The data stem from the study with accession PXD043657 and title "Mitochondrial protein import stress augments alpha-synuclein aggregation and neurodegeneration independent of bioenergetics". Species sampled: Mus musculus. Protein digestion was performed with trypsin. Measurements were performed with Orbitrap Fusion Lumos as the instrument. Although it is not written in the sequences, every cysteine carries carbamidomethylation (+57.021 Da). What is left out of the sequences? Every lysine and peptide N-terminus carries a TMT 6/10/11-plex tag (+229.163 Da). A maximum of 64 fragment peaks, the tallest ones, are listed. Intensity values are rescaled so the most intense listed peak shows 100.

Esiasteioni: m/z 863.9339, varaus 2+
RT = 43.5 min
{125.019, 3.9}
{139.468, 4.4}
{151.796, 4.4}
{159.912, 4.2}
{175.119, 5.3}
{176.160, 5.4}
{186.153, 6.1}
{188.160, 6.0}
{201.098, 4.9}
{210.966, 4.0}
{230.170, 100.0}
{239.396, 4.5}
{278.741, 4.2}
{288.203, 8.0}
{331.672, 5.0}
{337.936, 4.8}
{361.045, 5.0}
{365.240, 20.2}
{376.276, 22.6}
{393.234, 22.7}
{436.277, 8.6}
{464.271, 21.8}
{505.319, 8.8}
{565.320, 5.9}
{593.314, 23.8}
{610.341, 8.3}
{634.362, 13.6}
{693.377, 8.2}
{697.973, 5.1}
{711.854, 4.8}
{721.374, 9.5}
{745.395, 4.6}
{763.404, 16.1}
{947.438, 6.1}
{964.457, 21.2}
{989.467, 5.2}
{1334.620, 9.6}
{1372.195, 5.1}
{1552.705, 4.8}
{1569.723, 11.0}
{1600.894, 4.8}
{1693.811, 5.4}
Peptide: YAEQQDEEEK
Match confidence: 99%
Modified residues: only the fixed ones
Backbone bonds with an ion: 8 of 9
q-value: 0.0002
Organism: Mus musculus
Order taken from the database: Q5-D6
Peak annotations:
230.170 → intact tag
365.240 → a1
376.276 → y1
393.234 → b1
436.277 → a2
464.271 → b2
505.319 → y2
565.320 → a3
593.314 → b3
634.362 → y3
693.377 → a4
721.374 → b4
745.395 → y4-H2O
763.404 → y4
947.438 → b6-NH3
964.457 → b6
989.467 → y6-NH3
1334.620 → y9